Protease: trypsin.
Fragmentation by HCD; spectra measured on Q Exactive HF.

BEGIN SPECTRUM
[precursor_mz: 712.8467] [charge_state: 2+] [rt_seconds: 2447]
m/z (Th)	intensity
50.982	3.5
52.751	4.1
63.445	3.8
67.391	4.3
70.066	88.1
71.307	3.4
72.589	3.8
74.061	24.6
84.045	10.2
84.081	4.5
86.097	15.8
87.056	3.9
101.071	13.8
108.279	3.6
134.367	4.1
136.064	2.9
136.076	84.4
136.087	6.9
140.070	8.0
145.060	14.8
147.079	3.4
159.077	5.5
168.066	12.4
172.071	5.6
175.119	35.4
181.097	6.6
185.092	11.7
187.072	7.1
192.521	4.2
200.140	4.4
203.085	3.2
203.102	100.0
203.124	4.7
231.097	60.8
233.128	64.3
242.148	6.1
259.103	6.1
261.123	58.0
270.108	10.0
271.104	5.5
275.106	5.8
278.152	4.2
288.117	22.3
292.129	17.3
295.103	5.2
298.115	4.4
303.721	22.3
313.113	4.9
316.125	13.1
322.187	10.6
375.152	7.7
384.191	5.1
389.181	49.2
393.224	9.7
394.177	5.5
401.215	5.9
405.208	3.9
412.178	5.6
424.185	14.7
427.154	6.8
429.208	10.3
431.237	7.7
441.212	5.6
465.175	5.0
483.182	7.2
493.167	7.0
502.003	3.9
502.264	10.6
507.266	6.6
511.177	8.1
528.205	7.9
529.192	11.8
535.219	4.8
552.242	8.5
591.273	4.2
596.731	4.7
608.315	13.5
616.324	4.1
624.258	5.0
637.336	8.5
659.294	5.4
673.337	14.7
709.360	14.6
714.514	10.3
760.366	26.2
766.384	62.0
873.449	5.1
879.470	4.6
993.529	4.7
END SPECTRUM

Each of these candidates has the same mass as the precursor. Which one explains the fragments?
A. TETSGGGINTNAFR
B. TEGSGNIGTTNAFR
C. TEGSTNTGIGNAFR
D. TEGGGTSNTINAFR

Best fit: B
Series b and y, matched ions: 6 for A, 12 for B, 7 for C and 6 for D.

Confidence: 0.90
Matched peaks:
* 74.061 = a1
* 84.045 = imm(E-H2O)
* 86.097 = imm(L/I)
* 87.056 = imm(N)
* 175.119 = y1
* 203.102 = a2
* 231.097 = b2
* 259.103 = internal-SGN
* 270.108 = b3-H2O
* 288.117 = b3
* 316.125 = internal-GSGN
* 322.187 = y2
* 375.152 = b4
* 393.224 = y3
* 431.237 = y8-H2O^2
* 507.266 = y4
* 528.205 = b6-H2O
* 529.192 = b6-NH3
* 608.315 = y5
* 659.294 = b7
* 709.360 = y6
* 766.384 = y7
* 879.470 = y8